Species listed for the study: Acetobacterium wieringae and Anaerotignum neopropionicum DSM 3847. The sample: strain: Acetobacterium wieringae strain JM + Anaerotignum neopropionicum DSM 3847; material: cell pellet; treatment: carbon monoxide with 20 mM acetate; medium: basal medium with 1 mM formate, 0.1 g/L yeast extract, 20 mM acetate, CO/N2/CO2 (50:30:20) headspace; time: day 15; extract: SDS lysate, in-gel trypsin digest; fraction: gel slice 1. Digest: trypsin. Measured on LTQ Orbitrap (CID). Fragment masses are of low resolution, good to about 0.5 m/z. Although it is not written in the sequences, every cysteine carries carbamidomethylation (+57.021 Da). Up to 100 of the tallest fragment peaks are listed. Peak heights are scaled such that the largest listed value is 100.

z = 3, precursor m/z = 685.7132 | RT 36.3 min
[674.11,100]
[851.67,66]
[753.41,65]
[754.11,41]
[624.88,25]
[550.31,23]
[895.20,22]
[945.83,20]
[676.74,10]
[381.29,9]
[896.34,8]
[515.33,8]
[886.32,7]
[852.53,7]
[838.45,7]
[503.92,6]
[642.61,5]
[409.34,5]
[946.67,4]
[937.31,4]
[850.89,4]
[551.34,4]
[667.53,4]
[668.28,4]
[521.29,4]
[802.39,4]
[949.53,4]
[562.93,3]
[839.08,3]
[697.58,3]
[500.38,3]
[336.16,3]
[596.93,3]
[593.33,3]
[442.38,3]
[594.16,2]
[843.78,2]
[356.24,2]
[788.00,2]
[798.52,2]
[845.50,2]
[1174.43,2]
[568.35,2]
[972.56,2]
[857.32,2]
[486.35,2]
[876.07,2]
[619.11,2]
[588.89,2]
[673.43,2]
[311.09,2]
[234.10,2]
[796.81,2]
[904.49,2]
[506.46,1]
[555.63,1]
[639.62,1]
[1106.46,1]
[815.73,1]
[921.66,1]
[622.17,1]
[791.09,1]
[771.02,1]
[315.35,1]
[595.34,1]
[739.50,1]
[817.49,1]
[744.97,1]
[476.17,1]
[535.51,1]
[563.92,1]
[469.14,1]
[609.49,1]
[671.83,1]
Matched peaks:
| m/z | ion |
|---|---|
| 851.67 | b15++ |
| 753.41 | b13++ |
| 624.88 | b17-H2O+++ |
| 550.31 | y5 |
| 895.20 | b16++ |
| 945.83 | b17++ |
| 551.34 | y5 M+1 |
| 336.16 | y3-H2O |
| 593.33 | b5 |
| 845.50 | b7-H2O |
Suggested sequence: ILRPINRLEGDDIPVSTF (0.90)
Mass error: +0.8 ppm
Bonds covered: 5 of 17
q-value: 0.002
Protein: Pyruvate:ferredoxin oxidoreductase (nifJ, A0A1F2PLS7)
Residues the ladder does not order: I1-I5, N6-I13, P14-V15